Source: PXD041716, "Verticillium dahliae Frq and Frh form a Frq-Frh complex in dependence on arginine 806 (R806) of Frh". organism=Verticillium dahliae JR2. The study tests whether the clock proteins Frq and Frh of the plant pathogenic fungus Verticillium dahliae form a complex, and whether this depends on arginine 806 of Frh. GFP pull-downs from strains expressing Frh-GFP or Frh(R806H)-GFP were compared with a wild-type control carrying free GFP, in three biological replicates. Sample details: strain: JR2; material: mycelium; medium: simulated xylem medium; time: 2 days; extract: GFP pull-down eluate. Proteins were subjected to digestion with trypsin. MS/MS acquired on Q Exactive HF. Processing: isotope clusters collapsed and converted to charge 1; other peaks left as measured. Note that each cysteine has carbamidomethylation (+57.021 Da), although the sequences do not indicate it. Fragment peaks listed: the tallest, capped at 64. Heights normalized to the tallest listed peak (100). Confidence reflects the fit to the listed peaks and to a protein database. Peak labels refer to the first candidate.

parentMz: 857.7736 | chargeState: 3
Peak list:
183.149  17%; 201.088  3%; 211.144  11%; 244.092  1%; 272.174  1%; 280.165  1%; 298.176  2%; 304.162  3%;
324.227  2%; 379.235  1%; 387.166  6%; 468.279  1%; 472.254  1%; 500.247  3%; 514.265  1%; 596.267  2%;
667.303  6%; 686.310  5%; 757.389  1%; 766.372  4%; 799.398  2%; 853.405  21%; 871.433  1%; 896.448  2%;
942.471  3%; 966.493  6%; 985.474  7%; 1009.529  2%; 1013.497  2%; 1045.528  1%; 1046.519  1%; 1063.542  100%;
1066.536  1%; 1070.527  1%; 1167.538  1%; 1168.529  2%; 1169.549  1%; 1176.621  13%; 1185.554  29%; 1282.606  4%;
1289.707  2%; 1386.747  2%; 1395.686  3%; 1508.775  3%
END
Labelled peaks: 304.16 -> y2 +ER, 596.27 -> y4 +YE, 667.30 -> y5 +A, 766.37 -> y6 +V, 853.41 -> y7 +S, 966.49 -> y8 +I, 1063.54 -> y9 +P, 1176.62 -> y10 +I, 1289.71 -> y11 +I, 1386.75 -> y12 +P, 201.09 -> b2 +AE, 387.17 -> b3 +W, 500.25 -> b4 +I, 757.39 -> b6 +KE, 871.43 -> b7 +N, 942.47 -> b8 +A, 1013.50 -> b9 +A, 1070.53 -> b10 +G, 1185.55 -> b11 +D, 1282.61 -> b12 +P, 1395.69 -> b13 +I, 1508.78 -> b14 +I, 1045.53 -> y9-H2O, 1046.52 -> y9-NH3, 1167.54 -> b11-H2O, 1168.53 -> b11-NH3, 472.25 -> a4, 183.15 -> int PI-CO, 211.14 -> int PI, 244.09 -> int EN, 280.17 -> int PIS-H2O, 298.18 -> int PIS, 324.23 -> int PII, 468.28 -> int PISVA
Match: AEWIKENAAGDPIIPISVAYEER
Confidence in the match: firm
Molecular formula: C116H179N29O37 | Monoisotopic mass: 2570.3017 Da | Matched intensity: 92% | Backbone bonds with an ion: 18 of 22 | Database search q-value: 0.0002 | Neutral mass: 2570.299 Da | Termini: one end was not made by the enzyme